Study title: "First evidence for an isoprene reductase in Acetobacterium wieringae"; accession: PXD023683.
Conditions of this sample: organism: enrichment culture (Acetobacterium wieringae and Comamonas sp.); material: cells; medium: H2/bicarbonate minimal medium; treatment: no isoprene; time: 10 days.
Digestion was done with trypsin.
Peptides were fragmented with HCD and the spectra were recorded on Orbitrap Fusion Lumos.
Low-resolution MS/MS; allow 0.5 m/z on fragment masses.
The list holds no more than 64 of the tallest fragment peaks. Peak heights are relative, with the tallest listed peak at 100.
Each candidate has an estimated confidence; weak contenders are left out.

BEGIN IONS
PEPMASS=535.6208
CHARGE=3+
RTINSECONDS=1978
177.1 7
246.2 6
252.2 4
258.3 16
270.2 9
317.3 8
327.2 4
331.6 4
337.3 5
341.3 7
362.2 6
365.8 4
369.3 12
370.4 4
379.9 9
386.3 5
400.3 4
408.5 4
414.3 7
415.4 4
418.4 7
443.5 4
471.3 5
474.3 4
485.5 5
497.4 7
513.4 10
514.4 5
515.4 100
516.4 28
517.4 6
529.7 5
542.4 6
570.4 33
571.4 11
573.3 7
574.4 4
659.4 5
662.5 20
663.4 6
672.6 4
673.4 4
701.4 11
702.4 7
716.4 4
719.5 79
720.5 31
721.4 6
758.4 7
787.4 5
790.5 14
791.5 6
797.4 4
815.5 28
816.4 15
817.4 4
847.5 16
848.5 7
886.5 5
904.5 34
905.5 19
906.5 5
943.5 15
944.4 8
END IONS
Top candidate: DKGIVGMGGAGFPTAVK (confidence 99%)
PTMs: none
Calculated monoisotopic mass: 1603.8392 Da
Mass error: +0.8 ppm
Share of listed intensity explained: 76%
Bonds covered: 12 of 16
Peak annotations: {"y2": 246.2, "y5 2+": 258.3, "y3": 317.3, "b8 2+": 379.9, "y4-H2O": 400.3, "b4": 414.3, "y4": 418.4, "b5": 513.4, "y5": 515.4, "y5 13C": 516.4, "b6": 570.4, "b6 13C": 571.4, "y6": 662.5, "y6 13C": 663.4, "b7": 701.4, "y7": 719.5, "y7 13C": 720.5, "b8": 758.4, "y8": 790.5, "y8 13C": 791.5, "b9-H2O": 797.4, "b9": 815.5, "b9 13C": 816.4, "y9": 847.5, "y9 13C": 848.5, "b10": 886.5, "y10": 904.5, "y10 13C": 905.5, "b11": 943.5, "b11 13C": 944.4}